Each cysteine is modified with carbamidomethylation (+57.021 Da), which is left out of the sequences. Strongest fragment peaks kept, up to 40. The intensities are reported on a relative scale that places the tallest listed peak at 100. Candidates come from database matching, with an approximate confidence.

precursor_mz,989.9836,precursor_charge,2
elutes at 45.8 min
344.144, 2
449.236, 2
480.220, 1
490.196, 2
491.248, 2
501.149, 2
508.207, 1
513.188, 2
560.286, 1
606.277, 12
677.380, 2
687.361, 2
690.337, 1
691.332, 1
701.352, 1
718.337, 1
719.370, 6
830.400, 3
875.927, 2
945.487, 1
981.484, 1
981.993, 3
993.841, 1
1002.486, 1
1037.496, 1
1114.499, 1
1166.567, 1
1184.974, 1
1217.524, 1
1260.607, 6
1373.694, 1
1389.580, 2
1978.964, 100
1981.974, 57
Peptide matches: {"EVDYVIPANDDASKSIDK": "90%"}
Modified residues: none; Elemental formula: C85H135N21O33; Bonds covered: 5 of 17; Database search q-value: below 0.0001; Protein match: Small ribosomal subunit protein uS2 (rpsB, A5FJG9); Residues: 196-213; Organism: Flavobacterium johnsoniae; Neutral mass: 1977.953 Da; Order taken from the database: E1-V2, Y4-V5, P7-A12, S13-K18
Fragment annotation:
344.144, 2 b(3)
449.236, 2 none
480.220, 1 none
490.196, 2 none
491.248, 2 none
501.149, 2 none
508.207, 1 none
513.188, 2 none
560.286, 1 none
606.277, 12 b(5)
677.380, 2 y(6)
687.361, 2 y(13)²⁺
690.337, 1 none
691.332, 1 none
701.352, 1 b(6)-H2O
718.337, 1 none
719.370, 6 b(6)
830.400, 3 none
875.927, 2 y(16)²⁺
945.487, 1 none
981.484, 1 p-NH3²⁺
981.993, 3 none
993.841, 1 none
1002.486, 1 none
1037.496, 1 none
1114.499, 1 none
1166.567, 1 none
1184.974, 1 none
1217.524, 1 none
1260.607, 6 y(12)
1373.694, 1 y(13)
1389.580, 2 none
1978.964, 100 p
1981.974, 57 none

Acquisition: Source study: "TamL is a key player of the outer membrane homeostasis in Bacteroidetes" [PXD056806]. The sample derives from Flavobacterium johnsoniae. Digestion enzyme: trypsin. The data come from timsTOF Pro.